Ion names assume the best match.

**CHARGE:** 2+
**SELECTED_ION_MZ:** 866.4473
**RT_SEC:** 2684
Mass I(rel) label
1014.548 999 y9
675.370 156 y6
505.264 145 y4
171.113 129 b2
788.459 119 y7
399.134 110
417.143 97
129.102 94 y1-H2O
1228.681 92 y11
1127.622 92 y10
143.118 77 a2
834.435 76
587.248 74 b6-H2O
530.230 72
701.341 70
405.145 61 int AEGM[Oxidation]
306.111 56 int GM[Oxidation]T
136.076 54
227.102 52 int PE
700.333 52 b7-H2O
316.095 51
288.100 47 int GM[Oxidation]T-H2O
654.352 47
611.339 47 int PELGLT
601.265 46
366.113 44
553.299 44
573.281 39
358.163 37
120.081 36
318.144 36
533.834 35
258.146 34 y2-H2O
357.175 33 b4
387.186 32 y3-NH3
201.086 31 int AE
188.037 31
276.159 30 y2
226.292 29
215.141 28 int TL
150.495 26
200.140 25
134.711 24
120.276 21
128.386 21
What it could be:
- VAEGM[Oxidation]TLPELGLTQEK 0.99
Elemental formula: C74H126N18O27S
Calculated mass: 1730.8761 Da
Backbone bonds with an ion: 9 of 15
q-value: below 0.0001
Protein match: Pyruvate carboxylase, mitochondrial isoform X1 (LOC103506729, A0A3Q0IMQ9)
Measured neutral mass: 1730.880 Da
Order not shown by the fragments: V1-A2, E3-G4, P8-E9, G11-L12, T13-Q14, E15-K16

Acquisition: The sample was sourced from Diaphorina citri. Digested with trypsin. The instrument used was Q Exactive.